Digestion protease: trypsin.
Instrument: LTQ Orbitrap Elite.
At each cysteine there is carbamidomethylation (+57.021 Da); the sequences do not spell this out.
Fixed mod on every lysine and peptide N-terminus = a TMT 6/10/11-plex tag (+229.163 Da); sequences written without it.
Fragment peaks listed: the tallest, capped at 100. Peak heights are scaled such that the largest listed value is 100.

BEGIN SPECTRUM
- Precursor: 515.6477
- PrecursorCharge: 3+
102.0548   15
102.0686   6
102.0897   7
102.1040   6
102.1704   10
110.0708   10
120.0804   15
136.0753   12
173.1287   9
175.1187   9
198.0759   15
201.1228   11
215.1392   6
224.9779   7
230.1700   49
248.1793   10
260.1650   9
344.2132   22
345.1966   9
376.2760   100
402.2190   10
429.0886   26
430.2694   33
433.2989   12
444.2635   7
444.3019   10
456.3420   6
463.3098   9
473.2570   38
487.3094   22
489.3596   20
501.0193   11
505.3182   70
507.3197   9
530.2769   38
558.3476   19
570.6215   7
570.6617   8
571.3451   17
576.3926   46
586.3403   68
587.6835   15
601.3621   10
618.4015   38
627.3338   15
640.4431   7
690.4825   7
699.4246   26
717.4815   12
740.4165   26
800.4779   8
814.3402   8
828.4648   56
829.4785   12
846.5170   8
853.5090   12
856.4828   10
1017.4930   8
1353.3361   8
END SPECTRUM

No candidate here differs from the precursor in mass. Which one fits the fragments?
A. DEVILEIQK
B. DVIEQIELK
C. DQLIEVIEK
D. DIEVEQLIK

C, that is, DQLIEVIEK.

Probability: 0.99
Identified fragments:
* 102.05 = imm(E)
* 230.17 = intact tag
* 345.20 = b1+
* 376.28 = y1+
* 473.26 = b2+
* 487.31 = y2-H2O+
* 505.32 = y2+
* 558.35 = a3+
* 586.34 = b3+
* 618.40 = y3+
* 699.42 = b4+
* 717.48 = y4+
* 800.48 = a5+
* 828.46 = b5+
* 829.48 = y5-NH3+
* 846.52 = y5+